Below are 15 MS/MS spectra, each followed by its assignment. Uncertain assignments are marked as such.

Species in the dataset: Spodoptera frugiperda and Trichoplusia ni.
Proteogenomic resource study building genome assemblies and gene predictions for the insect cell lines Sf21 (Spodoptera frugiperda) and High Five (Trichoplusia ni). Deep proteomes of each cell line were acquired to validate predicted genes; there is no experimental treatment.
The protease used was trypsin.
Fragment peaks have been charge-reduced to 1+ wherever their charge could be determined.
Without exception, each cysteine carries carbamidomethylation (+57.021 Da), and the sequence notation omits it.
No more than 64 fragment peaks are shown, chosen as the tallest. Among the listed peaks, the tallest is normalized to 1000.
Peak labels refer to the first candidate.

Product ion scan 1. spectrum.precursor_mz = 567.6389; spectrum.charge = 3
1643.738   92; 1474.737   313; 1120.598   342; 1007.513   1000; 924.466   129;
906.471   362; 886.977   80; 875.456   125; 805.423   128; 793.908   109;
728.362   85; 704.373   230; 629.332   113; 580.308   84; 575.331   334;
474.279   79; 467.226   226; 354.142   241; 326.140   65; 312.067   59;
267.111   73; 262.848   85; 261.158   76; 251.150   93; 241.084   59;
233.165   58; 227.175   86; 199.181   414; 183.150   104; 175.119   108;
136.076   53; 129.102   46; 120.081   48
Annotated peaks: no assignments
What it could be: no peptide assigned

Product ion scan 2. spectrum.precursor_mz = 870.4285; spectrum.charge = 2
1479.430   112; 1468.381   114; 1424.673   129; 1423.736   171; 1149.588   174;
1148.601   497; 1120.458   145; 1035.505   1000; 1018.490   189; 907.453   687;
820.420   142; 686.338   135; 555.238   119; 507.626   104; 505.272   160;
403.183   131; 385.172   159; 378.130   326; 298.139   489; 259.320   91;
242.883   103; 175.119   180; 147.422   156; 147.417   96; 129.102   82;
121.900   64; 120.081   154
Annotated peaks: no assignments
What it could be: not identified

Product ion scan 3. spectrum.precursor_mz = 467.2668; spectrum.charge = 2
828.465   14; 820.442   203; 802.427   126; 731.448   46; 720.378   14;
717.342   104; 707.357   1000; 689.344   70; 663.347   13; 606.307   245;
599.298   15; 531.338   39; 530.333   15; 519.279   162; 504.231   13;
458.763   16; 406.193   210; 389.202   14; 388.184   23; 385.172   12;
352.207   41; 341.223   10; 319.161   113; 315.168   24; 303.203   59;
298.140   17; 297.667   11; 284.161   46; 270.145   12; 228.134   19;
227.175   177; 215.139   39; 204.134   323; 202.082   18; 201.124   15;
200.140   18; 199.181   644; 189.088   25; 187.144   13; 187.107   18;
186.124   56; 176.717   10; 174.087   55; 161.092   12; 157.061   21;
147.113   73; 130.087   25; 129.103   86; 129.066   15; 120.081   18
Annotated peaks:
129.103,y1-H2O
130.087,y1-NH3
147.113,y1
161.092,int(TS-CO)
186.124,y2-H2O
187.107,y2-NH3
187.144,int(LT-CO)
189.088,int(TS)
199.181,a2
201.124,int(SL)
204.134,y2
215.139,int(LT)
227.175,b2
319.161,y3
388.184,y4-H2O
389.202,int(TSLS)
406.193,y4
519.279,y5
606.307,y6
689.344,y7-H2O
707.357,y7
802.427,y8-H2O
820.442,y8
What it could be:
  LLTSLSDGK (99%)
Modifications: none; Calculated mass: 932.5179 Da; Precursor mass error: +1.3 ppm; From protein: Proteasomal ATPase-associated factor 1 (LOC113501680, A0A7E5WDC5); Organism: Trichoplusia ni

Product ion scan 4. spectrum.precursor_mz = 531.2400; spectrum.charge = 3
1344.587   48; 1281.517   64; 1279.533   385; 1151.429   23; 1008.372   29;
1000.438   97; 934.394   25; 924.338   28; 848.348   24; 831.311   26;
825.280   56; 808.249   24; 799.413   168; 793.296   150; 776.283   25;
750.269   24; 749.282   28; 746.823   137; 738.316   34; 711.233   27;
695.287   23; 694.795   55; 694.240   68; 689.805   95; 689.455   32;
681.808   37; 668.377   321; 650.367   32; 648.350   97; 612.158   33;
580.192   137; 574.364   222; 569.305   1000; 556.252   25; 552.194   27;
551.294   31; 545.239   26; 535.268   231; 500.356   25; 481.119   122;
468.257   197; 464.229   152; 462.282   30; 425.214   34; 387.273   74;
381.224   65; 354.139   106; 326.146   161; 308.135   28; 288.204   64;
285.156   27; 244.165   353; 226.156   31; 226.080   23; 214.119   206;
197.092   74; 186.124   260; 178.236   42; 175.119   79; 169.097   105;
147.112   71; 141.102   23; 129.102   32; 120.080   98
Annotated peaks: no assignments
What it could be: unassigned

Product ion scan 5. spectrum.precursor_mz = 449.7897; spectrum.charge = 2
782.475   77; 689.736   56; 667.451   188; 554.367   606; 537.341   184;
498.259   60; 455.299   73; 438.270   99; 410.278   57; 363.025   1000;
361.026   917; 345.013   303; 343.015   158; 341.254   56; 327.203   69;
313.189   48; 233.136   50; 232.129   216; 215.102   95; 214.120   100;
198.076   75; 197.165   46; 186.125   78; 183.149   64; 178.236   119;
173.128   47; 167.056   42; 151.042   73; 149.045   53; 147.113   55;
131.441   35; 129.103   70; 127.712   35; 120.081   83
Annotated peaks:
214.120,y2-H2O
215.102,y2-NH3
232.129,y2
313.189,int(VNV)
327.203,y3-H2O
341.254,b3
438.270,b4-NH3
455.299,b4
537.341,b5-NH3
554.367,b5
667.451,b6
What it could be:
  KLVNVLNV (75%)
  something else (25%)

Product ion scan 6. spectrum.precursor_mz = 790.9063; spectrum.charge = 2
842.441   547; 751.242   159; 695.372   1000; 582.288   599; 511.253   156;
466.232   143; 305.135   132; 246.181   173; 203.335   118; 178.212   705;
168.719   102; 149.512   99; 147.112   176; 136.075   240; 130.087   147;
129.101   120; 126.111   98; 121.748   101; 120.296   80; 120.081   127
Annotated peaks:
120.081,imm(F)
129.101,y1-H2O
130.087,y1-NH3
136.075,imm(Y)
147.112,y1
246.181,y2
695.372,b6
842.441,b7
What it could be:
  KKTAEHFYTNDVK (70%)
  something else (30%)

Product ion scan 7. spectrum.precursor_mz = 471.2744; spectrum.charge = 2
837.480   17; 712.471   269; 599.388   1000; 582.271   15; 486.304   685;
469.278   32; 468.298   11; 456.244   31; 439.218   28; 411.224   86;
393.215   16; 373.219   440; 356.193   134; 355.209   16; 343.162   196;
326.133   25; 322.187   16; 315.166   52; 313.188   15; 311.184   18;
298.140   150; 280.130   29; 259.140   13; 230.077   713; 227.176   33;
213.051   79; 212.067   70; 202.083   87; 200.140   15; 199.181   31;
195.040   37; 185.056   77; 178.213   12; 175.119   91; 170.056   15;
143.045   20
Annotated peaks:
175.119,y1
199.181,int(IL-CO)
202.083,a2
212.067,b2-H2O
213.051,b2-NH3
227.176,int(IL)
230.077,b2
259.140,y2-NH3
315.166,a3
326.133,b3-NH3
343.162,b3
355.209,y3-H2O
356.193,y3-NH3
373.219,y3
439.218,b4-NH3
456.244,b4
468.298,y4-H2O
469.278,y4-NH3
486.304,y4
599.388,y5
712.471,y6
What it could be:
  DNILLPTR (95%)
Modifications: none; Calculated mass: 940.5342 Da; Precursor mass error: +0.1 ppm; From protein: Nuclear protein localization protein 4 homolog isoform X1 (LOC113494870, A0A7E5VLJ8); Organism: Trichoplusia ni

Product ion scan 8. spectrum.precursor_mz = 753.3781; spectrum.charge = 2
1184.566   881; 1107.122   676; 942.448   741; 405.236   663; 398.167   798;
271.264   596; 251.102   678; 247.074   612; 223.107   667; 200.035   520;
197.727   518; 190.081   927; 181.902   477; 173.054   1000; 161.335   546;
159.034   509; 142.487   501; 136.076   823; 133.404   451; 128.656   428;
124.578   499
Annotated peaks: no assignments
What it could be: unidentified

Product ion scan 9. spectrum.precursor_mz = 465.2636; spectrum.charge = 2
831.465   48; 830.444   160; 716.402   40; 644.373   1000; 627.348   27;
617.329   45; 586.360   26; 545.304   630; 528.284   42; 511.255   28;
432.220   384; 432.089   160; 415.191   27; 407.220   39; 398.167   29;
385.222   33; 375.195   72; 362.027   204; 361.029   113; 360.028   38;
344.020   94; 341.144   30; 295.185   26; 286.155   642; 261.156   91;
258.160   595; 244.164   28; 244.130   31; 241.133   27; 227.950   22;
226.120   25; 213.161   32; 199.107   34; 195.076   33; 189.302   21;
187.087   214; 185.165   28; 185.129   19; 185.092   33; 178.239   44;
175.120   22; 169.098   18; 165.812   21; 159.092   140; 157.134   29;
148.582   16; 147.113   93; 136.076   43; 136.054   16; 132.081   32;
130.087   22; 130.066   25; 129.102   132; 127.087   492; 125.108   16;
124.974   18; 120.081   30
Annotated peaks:
129.102,y1-H2O
130.087,y1-NH3
147.113,y1
159.092,imm(W)
185.165,int(VL-CO)
213.161,int(VL)
244.130,y2-NH3
258.160,a2
261.156,y2
286.155,b2
375.195,y3
385.222,b3
407.220,y7-NH3++
415.191,y4-NH3
432.220,y4
545.304,y5
627.348,y6-NH3
644.373,y6
830.444,y7
What it could be:
  VWVLGNNK (99%)
Modifications: none; Calculated mass: 928.5131 Da; Precursor mass error: -0.4 ppm; From protein: WD repeat-containing protein 61 isoform X2 (LOC113503531, A0A7E5WLY9); Organism: Trichoplusia ni

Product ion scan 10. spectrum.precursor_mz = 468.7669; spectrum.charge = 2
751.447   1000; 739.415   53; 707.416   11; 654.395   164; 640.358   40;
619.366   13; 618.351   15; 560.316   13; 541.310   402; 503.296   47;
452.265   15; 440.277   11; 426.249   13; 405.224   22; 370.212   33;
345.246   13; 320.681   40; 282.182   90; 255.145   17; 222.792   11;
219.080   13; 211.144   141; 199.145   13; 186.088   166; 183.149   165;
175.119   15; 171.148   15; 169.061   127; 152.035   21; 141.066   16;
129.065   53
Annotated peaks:
169.061,b2-NH3
175.119,y1
183.149,int(PL-CO)
186.088,b2
211.144,int(PL)
255.145,a3
282.182,int(PLA)
452.265,y4-H2O
541.310,y5
654.395,y6
751.447,y7
What it could be:
  GQPLAPTPR (80%)
  something else (20%)

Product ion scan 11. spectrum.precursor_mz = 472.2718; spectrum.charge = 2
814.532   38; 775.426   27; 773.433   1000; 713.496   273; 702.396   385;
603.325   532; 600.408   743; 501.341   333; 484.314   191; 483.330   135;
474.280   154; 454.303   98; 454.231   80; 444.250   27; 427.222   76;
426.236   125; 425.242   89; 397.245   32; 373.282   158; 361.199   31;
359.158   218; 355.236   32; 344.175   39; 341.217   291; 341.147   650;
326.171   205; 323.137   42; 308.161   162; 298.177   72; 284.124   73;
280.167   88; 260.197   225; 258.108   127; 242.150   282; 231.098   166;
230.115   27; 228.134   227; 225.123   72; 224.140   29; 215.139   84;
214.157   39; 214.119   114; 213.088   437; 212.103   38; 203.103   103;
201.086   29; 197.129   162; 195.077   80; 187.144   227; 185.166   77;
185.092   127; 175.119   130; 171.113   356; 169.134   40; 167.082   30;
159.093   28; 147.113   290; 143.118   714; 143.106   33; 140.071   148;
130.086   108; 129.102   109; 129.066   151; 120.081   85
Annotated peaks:
143.118,a2
159.093,imm(W)
171.113,b2
175.119,y1
214.157,a3
224.140,b3-H2O
242.150,b3
341.217,b4
344.175,y2-NH3
361.199,y2
474.280,y3
603.325,y4
702.396,y5
773.433,y6
What it could be:
  GIAVELWR (95%)
Modifications: none; Calculated mass: 942.5287 Da; Precursor mass error: +0.4 ppm

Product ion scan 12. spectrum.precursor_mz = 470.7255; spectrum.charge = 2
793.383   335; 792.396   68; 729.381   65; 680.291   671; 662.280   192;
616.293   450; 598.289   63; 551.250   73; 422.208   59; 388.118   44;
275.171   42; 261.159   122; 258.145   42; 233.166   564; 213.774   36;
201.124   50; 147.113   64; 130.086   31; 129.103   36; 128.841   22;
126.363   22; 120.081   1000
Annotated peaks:
120.081,imm(F)
129.103,y1-H2O
130.086,y1-NH3
147.113,y1
233.166,a2
258.145,y2-NH3
261.159,b2
275.171,y2
422.208,y3
551.250,y4
616.293,y5-CH4SO
662.280,y5-H2O
680.291,y5
729.381,y6-CH4SO
793.383,y6
What it could be:
  FLEEM[Oxidation]QK (99%)
Modifications: oxidation on M5; Calculated mass: 939.4372 Da; Precursor mass error: -0.8 ppm; From protein: Eukaryotic translation initiation factor 2D (LOC113502877, A0A7E5WI95); Organism: Trichoplusia ni

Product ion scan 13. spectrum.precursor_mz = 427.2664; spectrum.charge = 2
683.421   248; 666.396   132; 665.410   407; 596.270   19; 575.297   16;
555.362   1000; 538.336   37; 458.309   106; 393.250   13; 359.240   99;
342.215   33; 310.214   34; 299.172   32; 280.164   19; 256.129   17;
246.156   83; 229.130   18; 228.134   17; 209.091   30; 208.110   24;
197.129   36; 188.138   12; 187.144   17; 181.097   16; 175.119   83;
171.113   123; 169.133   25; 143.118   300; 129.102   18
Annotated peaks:
143.118,a2
169.133,int(PV-CO)
171.113,b2
175.119,y1
197.129,int(PV)
228.134,int(VQ)
229.130,y2-NH3
246.156,y2
299.172,b3
310.214,int(PVL)
342.215,y6++
359.240,y3
458.309,y4
538.336,y5-NH3
555.362,y5
666.396,y6-NH3
683.421,y6
What it could be:
  AVQPVLAR (98%)
Modifications: none; Calculated mass: 852.5181 Da; Precursor mass error: +0.1 ppm; From protein: Protein unc-45 homolog B (LOC113496325, A0A7E5VSH6); Organism: Trichoplusia ni

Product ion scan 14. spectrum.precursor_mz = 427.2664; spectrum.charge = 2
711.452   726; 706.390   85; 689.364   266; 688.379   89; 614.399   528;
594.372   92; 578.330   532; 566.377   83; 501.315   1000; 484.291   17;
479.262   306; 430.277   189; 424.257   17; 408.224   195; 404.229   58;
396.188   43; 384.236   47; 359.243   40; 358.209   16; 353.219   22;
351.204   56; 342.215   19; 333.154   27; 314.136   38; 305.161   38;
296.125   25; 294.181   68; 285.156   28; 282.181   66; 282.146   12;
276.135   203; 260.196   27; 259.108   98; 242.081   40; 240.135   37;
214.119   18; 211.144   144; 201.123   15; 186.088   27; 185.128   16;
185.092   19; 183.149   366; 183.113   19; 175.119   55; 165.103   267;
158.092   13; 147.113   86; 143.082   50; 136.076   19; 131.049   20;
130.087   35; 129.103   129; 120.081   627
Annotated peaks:
143.082,b2
158.092,y1-NH3
175.119,y1
214.119,int(AAA)
240.135,b3
282.181,int(APL)
342.215,y3-NH3
353.219,b4
359.243,y3
424.257,b5
430.277,y4
484.291,y5-NH3
501.315,y5
614.399,y6
711.452,y7
What it could be:
  AAPLAAALR (95%)
Modifications: none; Calculated mass: 852.5181 Da; Precursor mass error: +0.1 ppm; From protein: Integrator complex subunit 9 (LOC113500943, A0A7E5WAJ5); Organism: Trichoplusia ni

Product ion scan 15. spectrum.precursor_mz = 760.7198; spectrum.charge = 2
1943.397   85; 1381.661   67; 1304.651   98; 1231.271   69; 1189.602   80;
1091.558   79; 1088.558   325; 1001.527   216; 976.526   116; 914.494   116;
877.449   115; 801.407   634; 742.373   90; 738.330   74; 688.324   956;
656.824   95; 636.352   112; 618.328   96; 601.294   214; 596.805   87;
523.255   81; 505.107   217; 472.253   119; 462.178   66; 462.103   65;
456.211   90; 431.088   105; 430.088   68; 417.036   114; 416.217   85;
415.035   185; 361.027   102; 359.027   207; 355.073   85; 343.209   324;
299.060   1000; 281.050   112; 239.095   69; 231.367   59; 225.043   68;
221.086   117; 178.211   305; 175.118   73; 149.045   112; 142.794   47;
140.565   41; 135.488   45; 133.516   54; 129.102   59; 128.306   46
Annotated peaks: no assignments
What it could be: no confident match